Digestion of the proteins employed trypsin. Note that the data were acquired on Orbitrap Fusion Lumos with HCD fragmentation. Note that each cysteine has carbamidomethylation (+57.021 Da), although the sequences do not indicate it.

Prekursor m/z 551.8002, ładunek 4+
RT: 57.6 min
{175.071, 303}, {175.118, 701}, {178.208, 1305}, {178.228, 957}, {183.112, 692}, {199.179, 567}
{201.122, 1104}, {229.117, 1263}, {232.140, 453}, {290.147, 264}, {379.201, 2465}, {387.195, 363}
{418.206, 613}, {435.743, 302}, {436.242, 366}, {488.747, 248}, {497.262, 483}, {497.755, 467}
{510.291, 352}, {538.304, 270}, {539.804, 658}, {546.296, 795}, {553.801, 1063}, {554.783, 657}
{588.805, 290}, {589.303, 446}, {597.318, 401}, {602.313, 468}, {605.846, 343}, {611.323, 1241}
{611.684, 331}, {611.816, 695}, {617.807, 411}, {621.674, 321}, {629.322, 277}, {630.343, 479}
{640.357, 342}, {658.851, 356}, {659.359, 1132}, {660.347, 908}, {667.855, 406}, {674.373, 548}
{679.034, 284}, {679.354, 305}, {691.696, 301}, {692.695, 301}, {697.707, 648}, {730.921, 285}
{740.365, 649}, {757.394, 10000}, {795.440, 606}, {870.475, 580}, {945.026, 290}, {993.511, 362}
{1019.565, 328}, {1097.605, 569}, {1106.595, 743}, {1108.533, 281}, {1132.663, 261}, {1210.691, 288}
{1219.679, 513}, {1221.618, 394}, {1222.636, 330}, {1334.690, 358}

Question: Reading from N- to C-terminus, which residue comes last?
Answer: Arginine, symbol R.

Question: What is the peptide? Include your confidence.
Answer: LDSGK[GG]ELHINLIPNKQDR
Estimated confidence: 99%

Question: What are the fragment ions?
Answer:
175.118	y1
201.122	a2
229.117	b2
290.147	y2
379.201	y6++
387.195	SGK[GG] internal
418.206	y3
435.743	y7++
488.747	b8-H2O++
497.755	b8++
546.296	y4
602.313	b10-H2O++
605.846	y10++
611.323	b10++
630.343	y15+++
658.851	b11-H2O++
659.359	y16+++
660.347	y5
667.855	b11++
674.373	y11++
697.707	y17+++
730.921	y12++
740.365	y6-NH3
757.394	y6
795.440	y13++
870.475	y7
945.026	y15++
1097.605	y9
1210.691	y10
1221.618	b10
1334.690	b11

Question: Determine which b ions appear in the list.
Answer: b2, b8, b10 and b11.

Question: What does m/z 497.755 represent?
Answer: m/z 497.755 = b8++; the first 8 residues (LDSGKELH), charge 2+.

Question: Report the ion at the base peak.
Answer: You are looking at y6 at m/z 757.394, which corresponds to the last 6 residues (PNKQDR), charge 1+.